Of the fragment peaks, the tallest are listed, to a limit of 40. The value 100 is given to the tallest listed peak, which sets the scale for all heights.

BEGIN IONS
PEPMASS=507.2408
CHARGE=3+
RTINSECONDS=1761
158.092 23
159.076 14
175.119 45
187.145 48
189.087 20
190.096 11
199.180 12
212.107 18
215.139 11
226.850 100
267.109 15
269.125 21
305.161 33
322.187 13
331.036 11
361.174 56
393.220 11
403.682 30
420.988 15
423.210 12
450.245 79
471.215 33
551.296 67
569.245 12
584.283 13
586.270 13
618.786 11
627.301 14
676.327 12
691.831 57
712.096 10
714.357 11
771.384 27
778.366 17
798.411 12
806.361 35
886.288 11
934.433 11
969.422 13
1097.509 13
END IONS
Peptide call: HERYYGYTGAFR
How sure: confident
Alternatives: none
Modifications: none
Calculated monoisotopic mass: 1518.7004 Da
Share of listed intensity explained: 60%
Bonds covered: 11 of 11
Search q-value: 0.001
Species: Equus caballus
Residues whose order the peaks leave open: none
Assignments:
158.092 → y1-NH3+
159.076 → TG internal
175.119 → y1+
212.107 → b3++
267.109 → b2+
305.161 → y2-NH3+
322.187 → y2+
393.220 → y3+
403.682 → b6++
423.210 → b3+
450.245 → y4+
551.296 → y5+
569.245 → b4-NH3+
586.270 → b4+
618.786 → y10-NH3++
627.301 → y10++
691.831 → y11++
714.357 → y6+
771.384 → y7+
778.366 → a6+
806.361 → b6+
934.433 → y8+
969.422 → b7+
1097.509 → y9+

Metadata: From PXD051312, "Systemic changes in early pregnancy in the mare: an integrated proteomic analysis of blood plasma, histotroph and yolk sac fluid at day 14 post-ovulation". The analysed material came from Equus caballus. Conditions of this sample: health: non-pregnant; time: day 14 post-ovulation. Protease for the digest: trypsin. Precursor fragmentation: HCD.